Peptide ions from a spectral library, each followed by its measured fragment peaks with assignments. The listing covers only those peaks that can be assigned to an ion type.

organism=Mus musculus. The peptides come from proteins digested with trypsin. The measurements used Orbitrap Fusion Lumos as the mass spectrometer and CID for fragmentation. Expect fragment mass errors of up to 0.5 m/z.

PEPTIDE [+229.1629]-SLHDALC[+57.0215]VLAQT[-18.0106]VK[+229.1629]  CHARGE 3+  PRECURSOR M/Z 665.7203
376.27 = 19% [y1]
475.30 = 14% [y2]
513.88 = 34% [b7²⁺]
558.37 = 11% [y3]
563.23 = 63% [b8²⁺]
619.99 = 100% [b9²⁺]
655.48 = 64% [b10²⁺]
686.41 = 37% [y4]
687.42 = 22% [y4 iso1]
719.41 = 16% [b11²⁺]
757.32 = 28% [y5]
761.10 = 11% [b12²⁺]
870.35 = 11% [y6]
Posterior probability: 0.90

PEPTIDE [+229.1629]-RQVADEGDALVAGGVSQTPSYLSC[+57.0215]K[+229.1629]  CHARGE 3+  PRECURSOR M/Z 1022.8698
400.25 = 18% [b5²⁺]
550.90 = 34% [b8²⁺]
623.34 = 23% [y3]
642.88 = 24% [b10²⁺]
692.40 = 27% [b11²⁺]
727.72 = 16% [b12²⁺]
736.42 = 14% [y4]
784.92 = 37% [b14²⁺]
799.41 = 17% [b5]
933.16 = 16% [b17-H2O²⁺]
941.90 = 46% [b17²⁺]
986.54 = 11% [y6]
992.59 = 80% [b18²⁺]
1083.50 = 100% [y7]
1166.16 = 11% [b21²⁺]
1184.54 = 33% [y8]
1222.60 = 10% [b22²⁺]
1312.68 = 10% [y9]
1383.76 = 17% [b11]
1399.89 = 27% [y10]
1454.93 = 17% [b12]
1612.91 = 18% [y13]
1683.97 = 16% [y14]
Posterior probability: 0.99